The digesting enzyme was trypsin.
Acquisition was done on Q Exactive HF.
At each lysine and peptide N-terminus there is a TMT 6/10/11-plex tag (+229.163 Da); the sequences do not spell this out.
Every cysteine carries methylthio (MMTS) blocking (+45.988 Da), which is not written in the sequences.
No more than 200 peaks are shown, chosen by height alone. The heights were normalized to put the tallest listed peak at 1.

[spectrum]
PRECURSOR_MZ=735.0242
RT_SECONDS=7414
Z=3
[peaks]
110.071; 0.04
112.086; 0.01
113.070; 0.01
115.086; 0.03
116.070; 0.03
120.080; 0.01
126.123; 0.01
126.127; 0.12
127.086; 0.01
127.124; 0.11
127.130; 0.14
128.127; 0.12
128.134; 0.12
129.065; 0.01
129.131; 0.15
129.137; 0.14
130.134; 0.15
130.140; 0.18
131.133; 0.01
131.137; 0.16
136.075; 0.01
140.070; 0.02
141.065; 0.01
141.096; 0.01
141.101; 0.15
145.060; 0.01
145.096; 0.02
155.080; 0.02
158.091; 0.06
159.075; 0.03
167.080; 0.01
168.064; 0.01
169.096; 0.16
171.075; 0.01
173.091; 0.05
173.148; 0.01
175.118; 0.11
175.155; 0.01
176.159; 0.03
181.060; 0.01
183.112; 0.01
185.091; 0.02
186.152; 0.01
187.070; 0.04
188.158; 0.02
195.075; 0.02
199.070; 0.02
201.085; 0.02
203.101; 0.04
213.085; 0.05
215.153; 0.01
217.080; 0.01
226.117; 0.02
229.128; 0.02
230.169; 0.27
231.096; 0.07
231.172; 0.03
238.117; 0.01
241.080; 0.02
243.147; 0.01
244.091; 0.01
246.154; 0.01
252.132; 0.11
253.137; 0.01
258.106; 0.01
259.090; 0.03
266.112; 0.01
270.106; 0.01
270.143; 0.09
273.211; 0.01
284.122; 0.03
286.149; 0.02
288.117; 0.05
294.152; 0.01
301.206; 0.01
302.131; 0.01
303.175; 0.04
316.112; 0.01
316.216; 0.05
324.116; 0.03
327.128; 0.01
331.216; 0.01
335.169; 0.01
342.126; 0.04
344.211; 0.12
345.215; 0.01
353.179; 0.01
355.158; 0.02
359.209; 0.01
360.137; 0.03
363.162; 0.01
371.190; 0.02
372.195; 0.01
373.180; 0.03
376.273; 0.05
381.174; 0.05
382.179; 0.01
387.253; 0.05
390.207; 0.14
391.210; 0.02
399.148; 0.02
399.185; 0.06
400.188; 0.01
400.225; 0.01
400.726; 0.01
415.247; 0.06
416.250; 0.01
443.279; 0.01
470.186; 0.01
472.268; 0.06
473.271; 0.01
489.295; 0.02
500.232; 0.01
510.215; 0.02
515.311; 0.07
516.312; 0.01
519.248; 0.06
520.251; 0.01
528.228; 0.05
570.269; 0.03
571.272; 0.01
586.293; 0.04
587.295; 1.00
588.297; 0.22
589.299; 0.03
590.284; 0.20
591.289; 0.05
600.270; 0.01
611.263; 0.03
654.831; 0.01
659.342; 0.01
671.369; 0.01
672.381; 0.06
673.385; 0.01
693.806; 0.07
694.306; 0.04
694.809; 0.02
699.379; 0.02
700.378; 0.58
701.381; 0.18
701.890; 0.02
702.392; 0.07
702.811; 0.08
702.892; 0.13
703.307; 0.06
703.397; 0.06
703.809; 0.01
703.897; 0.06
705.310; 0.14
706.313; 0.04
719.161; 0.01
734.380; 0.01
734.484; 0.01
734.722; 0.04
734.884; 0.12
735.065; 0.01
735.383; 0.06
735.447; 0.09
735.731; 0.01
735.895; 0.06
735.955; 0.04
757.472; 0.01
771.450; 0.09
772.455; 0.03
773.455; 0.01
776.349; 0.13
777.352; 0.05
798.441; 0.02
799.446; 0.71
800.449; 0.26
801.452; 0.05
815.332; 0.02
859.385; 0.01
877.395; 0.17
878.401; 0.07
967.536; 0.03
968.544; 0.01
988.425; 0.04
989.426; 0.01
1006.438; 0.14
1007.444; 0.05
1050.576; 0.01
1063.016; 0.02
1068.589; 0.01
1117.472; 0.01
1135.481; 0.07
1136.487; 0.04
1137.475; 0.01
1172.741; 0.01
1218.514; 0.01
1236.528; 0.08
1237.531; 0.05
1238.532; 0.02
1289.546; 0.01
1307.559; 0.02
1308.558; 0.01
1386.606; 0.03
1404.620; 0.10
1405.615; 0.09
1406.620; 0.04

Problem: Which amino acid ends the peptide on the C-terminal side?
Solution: The residue is arginine (R).

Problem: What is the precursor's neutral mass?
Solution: 2202.051 Da; that is (m/z − 1.00728) times 3.

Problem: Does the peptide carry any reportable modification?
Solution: No modifications to list.

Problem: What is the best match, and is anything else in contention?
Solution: NAGDLVPATEETADAESGAR (very strong)

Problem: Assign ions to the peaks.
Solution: R-NH3 immonium 112.086, tag reporter 126.123, tag reporter 126.127, tag reporter 127.124, tag reporter 127.130, tag reporter 128.127, tag reporter 128.134, internal AG 129.065, tag reporter 129.131, tag reporter 129.137, tag reporter 130.134, tag reporter 130.140, tag reporter 131.133, tag reporter 131.137, internal PA-CO 141.101, internal SG 145.060, internal AT-CO 145.096, internal AT-H2O 155.080, y1-NH3 158.091, internal AD-CO 159.075, internal PA 169.096, internal AT 173.091, y1 175.118, internal AD 187.070, internal ES-H2O 199.070, internal AE 201.085, internal TE-CO 203.101, internal TE-H2O 213.085, internal ES 217.080, y2-NH3 229.128, tag ion 230.169, internal TE 231.096, tag ion iso1 231.172, internal EE-H2O 241.080, internal AGD 244.091, y2 246.154, internal PAT-H2O 252.132, internal PAT-H2O iso1 253.137, internal ADA 258.106, internal EE 259.090, internal TAD-H2O 270.106, internal PAT 270.143, internal ATE-H2O 284.122, y3-NH3 286.149, internal TAD 288.117, internal ATE 302.131, y3 303.175, internal DAE 316.112, a1 316.216, internal TEE-H2O 342.126, b1 344.211, b1 iso1 345.215, internal TEE 360.137, y4-H2O 372.195, y4-NH3 373.180, a2 387.253, y4 390.207, y4 iso1 391.210, internal PATE 399.185, internal PATE iso1 400.188, b2 415.247, b2 iso1 416.250, b3 472.268, b3 iso1 473.271, y5 519.248, y5 iso1 520.251, internal PATEE 528.228, b4-NH3 570.269, b4-NH3 iso1 571.272, b4 587.295, b4 iso1 588.297, b4 iso2 589.299, y6 590.284, y6 iso1 591.289, a5 672.381, a5 iso1 673.385, y14-H2O(2+) 693.806, y14-H2O(2+) iso1 694.306, y14-H2O(2+) iso2 694.809, b5 700.378, b5 iso1 701.381, y14(2+) 702.811, y14(2+) iso1 703.307, y14(2+) iso2 703.809, y7 705.310, y7 iso1 706.313, a6 771.450, a6 iso1 772.455, a6 iso2 773.455, y8 776.349, y8 iso1 777.352, b6 799.446, b6 iso1 800.449, b6 iso2 801.452, y9-H2O 859.385, y9 877.395, y9 iso1 878.401, b8 967.536, b8 iso1 968.544, y10-H2O 988.425, y10-H2O iso1 989.426, y10 1006.438, y10 iso1 1007.444, b9-H2O 1050.576, b9 1068.589, y11-H2O 1117.472, y11 1135.481, y11 iso1 1136.487, y12-H2O 1218.514, y12 1236.528, y12 iso1 1237.531, y12 iso2 1238.532, y13-H2O 1289.546, y13 1307.559, y13 iso1 1308.558, y14-H2O 1386.606, y14 1404.620, y14 iso1 1405.615, y14 iso2 1406.620

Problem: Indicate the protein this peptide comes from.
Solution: CDKN2A-interacting protein (Cdkn2aip, Q5U2X0, Rattus norvegicus), residues 42 to 61.

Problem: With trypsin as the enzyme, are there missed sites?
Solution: There are none.

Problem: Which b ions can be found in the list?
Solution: b1, b2, b3, b4, b5, b6, b8 and b9.